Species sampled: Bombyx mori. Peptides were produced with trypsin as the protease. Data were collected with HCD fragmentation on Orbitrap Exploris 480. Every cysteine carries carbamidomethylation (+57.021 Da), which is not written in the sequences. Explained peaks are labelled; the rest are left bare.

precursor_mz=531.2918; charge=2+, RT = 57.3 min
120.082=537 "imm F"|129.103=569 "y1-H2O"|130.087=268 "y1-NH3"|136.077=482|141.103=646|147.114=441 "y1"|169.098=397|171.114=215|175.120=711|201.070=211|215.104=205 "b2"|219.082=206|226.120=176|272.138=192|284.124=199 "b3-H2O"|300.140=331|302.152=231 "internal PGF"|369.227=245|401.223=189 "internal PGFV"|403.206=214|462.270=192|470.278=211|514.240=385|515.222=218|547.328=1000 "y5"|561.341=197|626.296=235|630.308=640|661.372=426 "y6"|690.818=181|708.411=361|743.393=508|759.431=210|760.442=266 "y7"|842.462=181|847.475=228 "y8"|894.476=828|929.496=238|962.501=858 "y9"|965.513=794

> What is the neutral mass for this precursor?
1060.569 Da, where the mass equals 2 times (m/z − 1.00728).

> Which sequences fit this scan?
VN[+0.9840]SVNPGFVK (prob. 0.90)

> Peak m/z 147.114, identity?
That peak, m/z 147.114, is y1: the last residue (K), charge 1+.

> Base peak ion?
The peak at m/z 547.328 belongs to y5, i.e. the last 5 residues (PGFVK), charge 1+.

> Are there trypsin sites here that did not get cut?
Zero missed sites.

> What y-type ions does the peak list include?
y1, y5, y6, y7, y8 and y9.